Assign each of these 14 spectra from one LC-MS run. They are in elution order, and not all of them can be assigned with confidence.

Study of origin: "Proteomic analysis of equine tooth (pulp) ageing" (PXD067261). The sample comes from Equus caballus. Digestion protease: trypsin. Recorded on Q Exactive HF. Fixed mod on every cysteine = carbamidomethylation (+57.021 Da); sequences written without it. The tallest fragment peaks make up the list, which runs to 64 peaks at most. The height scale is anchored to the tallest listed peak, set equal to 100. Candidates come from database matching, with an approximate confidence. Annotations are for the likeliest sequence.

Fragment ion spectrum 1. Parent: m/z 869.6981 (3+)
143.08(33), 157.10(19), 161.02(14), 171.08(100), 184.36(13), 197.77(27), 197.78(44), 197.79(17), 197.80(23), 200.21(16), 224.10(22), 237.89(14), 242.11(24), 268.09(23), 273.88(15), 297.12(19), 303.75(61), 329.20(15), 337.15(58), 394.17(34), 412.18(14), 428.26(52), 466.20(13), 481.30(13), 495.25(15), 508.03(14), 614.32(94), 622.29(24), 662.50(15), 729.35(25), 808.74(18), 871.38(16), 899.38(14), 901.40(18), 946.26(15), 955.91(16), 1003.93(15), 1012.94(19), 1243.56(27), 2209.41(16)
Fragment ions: y3 +GPR 329.20, y4 +V 428.26, y6 +GE 614.32, y7 +D 729.35, y9 +GD 901.40, y12 +GER 1243.56, y12 2+ 622.29, y18 2+ 899.38, y19 2+ +P(+15.99) 955.91, b3-H2O 268.09, internal-SGP-H2O 224.10, internal-SGP 242.11
Putative peptide: GDP(+15.99)GP(+15.99)SGPP(+15.99)GPP(+15.99)GDDGERGDDGEVGPR
Conf.: very weak
Other candidates: GDP(+15.99)GPSGP(+15.99)P(+15.99)GPP(+15.99)GDDGERGDDGEVGPR - very weak
The doubt is over which residue is modified.

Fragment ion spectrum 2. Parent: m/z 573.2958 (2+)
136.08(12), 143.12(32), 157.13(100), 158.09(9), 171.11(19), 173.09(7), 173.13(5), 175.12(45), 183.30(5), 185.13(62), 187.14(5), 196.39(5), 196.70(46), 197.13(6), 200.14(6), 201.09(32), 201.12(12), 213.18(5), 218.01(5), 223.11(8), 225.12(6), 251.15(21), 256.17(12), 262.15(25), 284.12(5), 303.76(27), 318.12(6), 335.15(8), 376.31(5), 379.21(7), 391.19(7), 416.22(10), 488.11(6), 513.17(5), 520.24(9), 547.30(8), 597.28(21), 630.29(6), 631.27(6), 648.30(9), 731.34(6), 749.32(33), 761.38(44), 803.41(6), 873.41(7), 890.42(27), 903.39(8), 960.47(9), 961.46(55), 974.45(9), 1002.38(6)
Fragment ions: y1 +R 175.12, y2 +S 262.15, y3 +E 391.19, y4 +Q(+0.98) 520.24, y5 +Q 648.30, y6 +L 761.38, y7 +E 890.42, y8 +A 961.46, b2 +AL 185.13, b3 +A 256.17, y1-NH3 158.09, y5-H2O 630.29, y5-NH3 631.27, a2 157.13, internal-AE-CO 173.09, internal-AE 201.09
Putative peptide: ALAELQQ(+0.98)ESR
Conf.: strong
Other candidates: n/a
Explained intensity: 54%

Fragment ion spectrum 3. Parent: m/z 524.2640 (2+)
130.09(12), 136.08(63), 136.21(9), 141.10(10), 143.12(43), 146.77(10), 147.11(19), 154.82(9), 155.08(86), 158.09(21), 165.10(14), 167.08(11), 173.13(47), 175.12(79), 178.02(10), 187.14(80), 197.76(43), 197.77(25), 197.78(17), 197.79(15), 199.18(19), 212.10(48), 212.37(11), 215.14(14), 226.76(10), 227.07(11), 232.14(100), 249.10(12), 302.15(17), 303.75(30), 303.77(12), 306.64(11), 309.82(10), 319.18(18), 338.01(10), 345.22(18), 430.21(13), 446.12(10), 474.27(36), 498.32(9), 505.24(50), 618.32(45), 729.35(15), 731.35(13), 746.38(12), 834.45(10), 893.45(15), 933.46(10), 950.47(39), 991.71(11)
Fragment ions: y1 +R 175.12, y2 +G 232.14, y5 +ASD 505.24, y6 +L 618.32, y7 +Q 746.38, y8 +F 893.45, y9 +G 950.47, b2 +PG 155.08, b3 +F 302.15, b4 +Q 430.21, y1-NH3 158.09, y7-NH3 729.35
Putative peptide: PGFQLASDGR
Conf.: very strong
Other candidates: n/a
Explained intensity: 39%

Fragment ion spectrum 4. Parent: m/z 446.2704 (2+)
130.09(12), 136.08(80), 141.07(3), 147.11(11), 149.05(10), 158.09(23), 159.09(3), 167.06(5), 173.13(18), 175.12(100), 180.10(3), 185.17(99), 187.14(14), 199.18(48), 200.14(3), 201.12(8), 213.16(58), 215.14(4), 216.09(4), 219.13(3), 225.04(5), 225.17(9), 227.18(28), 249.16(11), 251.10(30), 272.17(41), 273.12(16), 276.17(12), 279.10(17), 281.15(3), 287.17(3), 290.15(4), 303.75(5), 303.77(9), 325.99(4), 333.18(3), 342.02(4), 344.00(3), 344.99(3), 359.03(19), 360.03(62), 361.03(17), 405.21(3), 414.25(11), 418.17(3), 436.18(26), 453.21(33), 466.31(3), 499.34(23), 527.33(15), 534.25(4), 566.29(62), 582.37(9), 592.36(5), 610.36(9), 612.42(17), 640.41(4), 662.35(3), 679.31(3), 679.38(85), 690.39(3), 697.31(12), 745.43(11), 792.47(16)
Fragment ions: y1 +R 175.12, y2 +D 290.15, y3 +Y 453.21, y4 +I 566.29, y5 +I 679.38, y6 +L 792.47, b2 +VL 213.16, y1-NH3 158.09, y2-NH3 273.12, y3-NH3 436.18, y5-NH3 662.35, a2 185.17, internal-LI-CO 199.18, internal-LI 227.18, internal-YD-CO 251.10, internal-YD 279.10, Y immonium 136.08
Putative peptide: VLIIYDR
Conf.: very strong
Other candidates: n/a
Explained intensity: 62%; Termini: one end was not made by the enzyme

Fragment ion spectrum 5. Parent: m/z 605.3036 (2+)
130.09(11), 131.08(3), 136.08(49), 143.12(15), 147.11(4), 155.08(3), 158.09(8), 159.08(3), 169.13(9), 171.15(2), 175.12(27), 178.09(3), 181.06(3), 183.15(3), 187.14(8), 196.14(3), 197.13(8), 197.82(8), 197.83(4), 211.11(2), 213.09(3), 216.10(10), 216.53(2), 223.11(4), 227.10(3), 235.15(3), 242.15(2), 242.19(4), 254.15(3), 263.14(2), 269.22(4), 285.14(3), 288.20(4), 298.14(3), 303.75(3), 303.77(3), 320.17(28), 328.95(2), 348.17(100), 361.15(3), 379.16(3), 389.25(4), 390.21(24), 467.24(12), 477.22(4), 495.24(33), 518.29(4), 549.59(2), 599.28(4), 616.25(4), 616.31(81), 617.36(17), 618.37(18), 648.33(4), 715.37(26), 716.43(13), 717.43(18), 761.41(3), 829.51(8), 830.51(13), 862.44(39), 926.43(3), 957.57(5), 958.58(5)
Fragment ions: y1 +R 175.12, y4 +AGS 390.21, y6 +PE 616.31, y7 +V 715.37, y8 +F 862.44, b2 +LN(-17.03) 211.11, b3 +H 348.17, b4 +F 495.24, y1-NH3 158.09, y6-NH3 599.28, b4-H2O 477.22, a3 320.17, a4 467.24, internal-VP-CO 169.13, internal-VP 197.13, internal-AGS 216.10, internal-PE 227.10, internal-HF 285.14, internal-PEA 298.14
Putative peptide: LN(-17.03)HFVPEAGSR
Conf.: moderate
Other candidates: n/a

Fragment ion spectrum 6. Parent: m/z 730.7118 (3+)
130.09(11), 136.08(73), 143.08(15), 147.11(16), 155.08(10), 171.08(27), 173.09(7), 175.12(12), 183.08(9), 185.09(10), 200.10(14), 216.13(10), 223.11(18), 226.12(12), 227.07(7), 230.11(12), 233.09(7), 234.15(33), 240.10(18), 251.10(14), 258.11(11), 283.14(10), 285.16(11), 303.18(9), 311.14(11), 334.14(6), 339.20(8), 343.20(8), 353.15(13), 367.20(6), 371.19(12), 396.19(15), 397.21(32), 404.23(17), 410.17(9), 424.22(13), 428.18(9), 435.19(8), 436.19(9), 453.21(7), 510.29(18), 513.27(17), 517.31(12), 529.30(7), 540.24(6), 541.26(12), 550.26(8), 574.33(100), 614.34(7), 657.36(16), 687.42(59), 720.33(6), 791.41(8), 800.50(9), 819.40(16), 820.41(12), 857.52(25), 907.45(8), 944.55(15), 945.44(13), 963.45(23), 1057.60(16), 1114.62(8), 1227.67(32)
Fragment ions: y1 +R 175.12, y3 +GA 303.18, y4 +T 404.23, y5 +I 517.31, y6 +G 574.33, y7 +I 687.42, y8 +L 800.50, y9 +G 857.52, y10 +S 944.55, y11 +P(+15.99) 1057.60, y11 2+ 529.30, y12 +G 1114.62, y13 +P(+15.99) 1227.67, y13 2+ 614.34, b3 +GSP(+15.99) 258.11, b6 +GPQ 540.24, b11 963.45, b3-H2O 240.10, b11-H2O 945.44, a3 230.11, internal-P(+15.99)G-CO 143.08, internal-GP 155.08, internal-P(+15.99)G 171.08, internal-PQ 226.12, internal-GPQ 283.14, internal-ITGA 343.20, internal-PP(+15.99)GV 367.20, internal-P(+15.99)SGL 371.19, internal-P(+15.99)GPQ 396.19, internal-P(+15.99)GP(+15.99)SG 428.18, internal-P(+15.99)GPQG 453.21, internal-P(+15.99)GP(+15.99)SGL 541.26, internal-P(+15.99)GPQGP 550.26
Putative peptide: GSP(+15.99)GPQGPP(+15.99)GVP(+15.99)GP(+15.99)SGLIGITGAR
Conf.: weak
Other candidates: GSP(+15.99)GP(+15.99)QGPPGVP(+15.99)GP(+15.99)SGLIGITGAR - very weak
The doubt is over which residue is modified.

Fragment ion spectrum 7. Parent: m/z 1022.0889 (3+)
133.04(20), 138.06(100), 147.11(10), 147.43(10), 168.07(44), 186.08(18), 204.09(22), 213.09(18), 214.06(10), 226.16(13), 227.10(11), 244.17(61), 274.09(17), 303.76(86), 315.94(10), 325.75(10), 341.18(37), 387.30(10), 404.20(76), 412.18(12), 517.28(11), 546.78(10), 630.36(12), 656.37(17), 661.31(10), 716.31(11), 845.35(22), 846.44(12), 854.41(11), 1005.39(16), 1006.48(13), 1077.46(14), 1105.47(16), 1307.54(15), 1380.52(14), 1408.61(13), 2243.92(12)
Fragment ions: y1 +K 147.11, y2 +P 244.17, y3 +C 404.20, y4 +I 517.28, y5 +L 630.36, y7 +SE 846.44, y12 1408.61, b6 716.31, b7 +E 845.35, b8 +C 1005.39, y2-H2O 226.16, C(cam) immonium 133.04
Putative peptide: GRCVENECVCDAGFTGEDCSELICPK isolated at M+2
Conf.: strong
Other candidates: n/a
Explained intensity: 34%

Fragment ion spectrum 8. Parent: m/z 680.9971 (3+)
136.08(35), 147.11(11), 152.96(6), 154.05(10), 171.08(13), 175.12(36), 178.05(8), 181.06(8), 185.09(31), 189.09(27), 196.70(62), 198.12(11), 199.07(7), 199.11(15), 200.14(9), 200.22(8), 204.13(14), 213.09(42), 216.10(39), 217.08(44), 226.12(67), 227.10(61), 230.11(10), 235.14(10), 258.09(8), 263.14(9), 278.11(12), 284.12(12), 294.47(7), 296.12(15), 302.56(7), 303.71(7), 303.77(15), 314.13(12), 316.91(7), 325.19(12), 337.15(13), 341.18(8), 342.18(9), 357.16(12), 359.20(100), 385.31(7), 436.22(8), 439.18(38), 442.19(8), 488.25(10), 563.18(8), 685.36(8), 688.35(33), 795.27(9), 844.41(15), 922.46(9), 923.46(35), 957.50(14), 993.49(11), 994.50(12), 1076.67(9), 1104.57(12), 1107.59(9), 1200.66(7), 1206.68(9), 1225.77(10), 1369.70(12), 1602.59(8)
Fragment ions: y1 +R 175.12, y3 +PS 359.20, y8 844.41, y9 +L 957.50, y10 +F 1104.57, b2 +DP 213.09, b3 +T 314.13, b4 +Q 442.19, y3-NH3 342.18, b3-H2O 296.12, a2 185.09, internal-PCV 357.16
Putative peptide: DPTQPCVHFLTATPDPSR isolated at M+2
Conf.: strong
Other candidates: n/a
Explained intensity: 27%

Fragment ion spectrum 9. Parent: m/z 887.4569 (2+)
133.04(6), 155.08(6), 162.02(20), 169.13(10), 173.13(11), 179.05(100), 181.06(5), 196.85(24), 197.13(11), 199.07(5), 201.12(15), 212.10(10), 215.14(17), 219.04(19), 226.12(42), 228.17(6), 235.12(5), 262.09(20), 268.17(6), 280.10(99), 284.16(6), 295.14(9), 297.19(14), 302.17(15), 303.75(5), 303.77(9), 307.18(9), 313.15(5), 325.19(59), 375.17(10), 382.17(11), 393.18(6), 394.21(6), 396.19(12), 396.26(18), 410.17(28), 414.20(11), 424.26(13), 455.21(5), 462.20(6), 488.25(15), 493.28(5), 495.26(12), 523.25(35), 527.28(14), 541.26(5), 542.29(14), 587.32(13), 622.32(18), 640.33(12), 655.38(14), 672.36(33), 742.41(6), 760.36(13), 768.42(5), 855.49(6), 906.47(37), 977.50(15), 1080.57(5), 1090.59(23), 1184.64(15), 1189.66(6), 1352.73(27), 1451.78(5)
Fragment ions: y1 +C 179.05, y2 +T 280.10, y3 +L 393.18, b6 541.26, b7 +V 640.33, b8 +K 768.42, b11 +PSQ 1080.57, y2-H2O 262.09, y3-H2O 375.17, y4-H2O 462.20, b2-H2O 199.07, b5-H2O 410.17, b6-H2O 523.25, b7-H2O 622.32, internal-GPG 212.10, internal-PGL 268.17, internal-TLS-H2O 284.16, internal-PSQ-H2O 295.14, internal-TLS 302.17, internal-PSQ 313.15, internal-GPGL 325.19, internal-PSQT 414.20, internal-PSQTL 527.28, C(cam) immonium 133.04
Putative peptide: ESGPGLVKPSQTLSLTC
Conf.: strong
Other candidates: n/a
Explained intensity: 47%; Termini: one end was not made by the enzyme

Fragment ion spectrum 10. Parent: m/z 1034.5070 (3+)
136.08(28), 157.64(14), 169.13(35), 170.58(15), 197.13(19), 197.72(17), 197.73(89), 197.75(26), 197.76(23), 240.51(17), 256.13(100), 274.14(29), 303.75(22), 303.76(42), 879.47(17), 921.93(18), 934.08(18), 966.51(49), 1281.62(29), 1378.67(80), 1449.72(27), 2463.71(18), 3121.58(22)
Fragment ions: y8 966.51, y11 +GEE 1281.62, y12 +P 1378.67, y13 +A 1449.72, b3 +SSV 274.14, b3-H2O 256.13, internal-PV-CO 169.13, internal-PV 197.13, Y immonium 136.08
Putative peptide: SSVVDDM(+15.99)VQSNPVLYAPGEEPNHCVVIK isolated at M+2
Conf.: very weak
Other candidates: SSVVDDMVQSNP(+15.99)VLYAPGEEPNHCVVIK isolated at M+2 - very weak
The doubt is over which residue is modified.

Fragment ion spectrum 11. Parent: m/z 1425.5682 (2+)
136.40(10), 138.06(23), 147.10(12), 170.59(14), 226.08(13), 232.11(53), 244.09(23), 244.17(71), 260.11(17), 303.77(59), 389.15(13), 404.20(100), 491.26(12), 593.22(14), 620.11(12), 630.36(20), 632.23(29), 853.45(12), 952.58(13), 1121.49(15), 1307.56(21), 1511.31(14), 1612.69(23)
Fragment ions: y2 +PK 244.17, y3 +C 404.20, y5 +LI 630.36, y9 1121.49, y11 +GE 1307.56, y14 +GFT 1612.69, b2 +CV 260.11, b3 +E 389.15, b5 +NE 632.23, a2 232.11, internal-EN-H2O 226.08, internal-EN 244.09
Putative peptide: CVENECVCDAGFTGEDCSELICPK isolated at M+1
Conf.: strong
Other candidates: n/a
Explained intensity: 67%

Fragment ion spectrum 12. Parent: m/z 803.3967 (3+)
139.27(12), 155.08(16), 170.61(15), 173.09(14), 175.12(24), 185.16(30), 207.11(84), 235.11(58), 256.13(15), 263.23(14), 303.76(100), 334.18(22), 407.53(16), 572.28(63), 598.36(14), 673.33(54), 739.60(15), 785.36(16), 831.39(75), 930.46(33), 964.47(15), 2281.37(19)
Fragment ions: y1 +R 175.12, y6 572.28, y7 +T 673.33, y9 +SA 831.39, y10 +V 930.46, b2 +SF 235.11, b3 +V 334.18, a2 207.11, internal-GP 155.08, internal-AT 173.09, internal-TGP 256.13
Putative peptide: SFVASNDESVATVGLVSATGPGGER isolated at M+1
Conf.: strong
Other candidates: n/a
Explained intensity: 63%

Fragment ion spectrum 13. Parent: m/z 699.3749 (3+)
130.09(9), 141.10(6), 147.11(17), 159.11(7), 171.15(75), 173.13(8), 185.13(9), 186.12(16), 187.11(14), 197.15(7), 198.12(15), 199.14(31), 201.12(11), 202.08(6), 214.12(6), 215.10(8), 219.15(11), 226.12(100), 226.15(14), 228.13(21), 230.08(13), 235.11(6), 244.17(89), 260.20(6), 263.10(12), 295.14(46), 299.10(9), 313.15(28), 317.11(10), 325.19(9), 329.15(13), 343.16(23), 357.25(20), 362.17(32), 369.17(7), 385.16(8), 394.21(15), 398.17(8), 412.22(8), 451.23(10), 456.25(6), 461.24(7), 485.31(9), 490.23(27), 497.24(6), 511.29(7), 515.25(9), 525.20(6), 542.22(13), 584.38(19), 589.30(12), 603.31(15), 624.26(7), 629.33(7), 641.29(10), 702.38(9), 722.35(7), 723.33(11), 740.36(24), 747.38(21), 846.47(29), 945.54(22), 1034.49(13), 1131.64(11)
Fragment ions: y1 +K 147.11, y2 +P 244.17, y3 +I 357.25, y4 +Q 485.31, y5 +V 584.38, y7 +FD 846.47, y8 +V 945.54, y10 +SV 1131.64, b2 +VV 199.14, b5 +NN(+0.98)S 515.25, b7 +PQ 740.36, y1-NH3 130.09, y2-H2O 226.15, b5-H2O 497.24, b7-H2O 722.35, b7-NH3 723.33, b10-H2O 1034.49, a2 171.15, internal-SPQ-H2O 295.14, internal-NN(+0.98)S-H2O 299.10, internal-SPQ 313.15, internal-NN(+0.98)S 317.11, internal-VNN(+0.98) 329.15, internal-DVQ 343.16, internal-VFD 362.17, internal-PQSV 412.22, internal-PQPQ 451.23, internal-DVQI 456.25, internal-VVFD 461.24, internal-FDVQ 490.23, internal-PQSVV 511.29
Putative peptide: VVNN(+0.98)SPQPQSVVFDVQIPK
Conf.: weak
Other candidates: VVN(+0.98)NSPQPQSVVFDVQIPK - weak
The doubt is over which residue is modified.

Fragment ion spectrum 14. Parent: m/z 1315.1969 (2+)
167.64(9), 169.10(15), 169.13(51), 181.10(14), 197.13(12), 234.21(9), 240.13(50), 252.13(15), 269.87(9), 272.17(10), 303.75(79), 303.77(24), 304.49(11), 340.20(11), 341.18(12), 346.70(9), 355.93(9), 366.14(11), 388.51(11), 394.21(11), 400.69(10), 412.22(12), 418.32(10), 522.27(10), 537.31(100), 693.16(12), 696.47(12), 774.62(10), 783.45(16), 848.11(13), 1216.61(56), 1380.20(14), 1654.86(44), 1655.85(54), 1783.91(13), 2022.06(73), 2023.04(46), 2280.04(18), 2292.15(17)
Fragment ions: y2 +PR 272.17, y7 783.45, y11 1216.61, y15 1654.86, y20 2022.06, b3 +AAP 240.13, b6 +VPT 537.31, internal-TAPA 341.18
Putative peptide: AAPVPTAPAAGAPLLDFGNDFVPPAPR
Conf.: strong
Other candidates: n/a
Explained intensity: 39%; Termini: one end was not made by the enzyme